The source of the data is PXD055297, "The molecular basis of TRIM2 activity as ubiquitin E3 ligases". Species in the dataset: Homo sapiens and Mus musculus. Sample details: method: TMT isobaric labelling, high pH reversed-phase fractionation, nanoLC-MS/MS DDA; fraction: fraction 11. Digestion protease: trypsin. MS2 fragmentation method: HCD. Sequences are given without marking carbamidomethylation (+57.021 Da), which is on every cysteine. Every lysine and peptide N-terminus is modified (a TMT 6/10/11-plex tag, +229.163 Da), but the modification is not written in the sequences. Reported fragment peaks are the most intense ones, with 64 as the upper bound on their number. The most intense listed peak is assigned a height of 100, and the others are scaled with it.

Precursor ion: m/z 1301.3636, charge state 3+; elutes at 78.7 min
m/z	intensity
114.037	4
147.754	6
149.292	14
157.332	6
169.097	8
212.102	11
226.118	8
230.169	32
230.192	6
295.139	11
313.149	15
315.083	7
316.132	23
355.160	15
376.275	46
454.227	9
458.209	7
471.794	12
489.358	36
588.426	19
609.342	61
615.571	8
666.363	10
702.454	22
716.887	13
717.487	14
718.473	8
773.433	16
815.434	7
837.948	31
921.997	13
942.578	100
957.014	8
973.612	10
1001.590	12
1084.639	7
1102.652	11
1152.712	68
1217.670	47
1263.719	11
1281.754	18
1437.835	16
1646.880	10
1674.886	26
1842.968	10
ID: KDEGLTN[Deamidated]GGTLEPAM[Oxidation]PNTYGVEPLPQEVLK [95%]
Formula: C164[13C]12H284N37[15N]3O56S | Calculated monoisotopic mass: 3901.0639 Da | Precursor error: +1.3 ppm | Intensity explained: 87% | Bond coverage: 17 of 29 | Protein: DNA replication licensing factor MCM2 (Mcm2, P97310) | Residues: 692-721 | Observed mass: 3901.069 Da | Residues the ladder does not order: K1-D2, E3-L5, P13-A14, P16-Y19, G20-V21, P23-L24, P25-E27
Annotation:
y6: 942.578
y8: 1152.712
b7²⁺: 609.342
b7: 1217.670
y1: 376.275
y2: 489.358
intact tag: 230.169
b12²⁺: 837.948
b12: 1674.886
PAM[Oxidation] internal: 316.132
b2: 702.454
y3: 588.426
y9: 1281.754
b11²⁺: 773.433
y11: 1437.835
PQE internal: 355.160
PNT internal: 313.149
b14²⁺: 921.997
b10²⁺: 716.887
y6²⁺: 471.794
b5: 1001.590
b6: 1102.652
PN internal: 212.102
PNT-H2O internal: 295.139
b9²⁺: 666.363
a5: 973.612
b14: 1842.968
PQEV internal: 454.227
PQ internal: 226.118
PA internal: 169.097
y15²⁺: 957.014
b6-H2O: 1084.639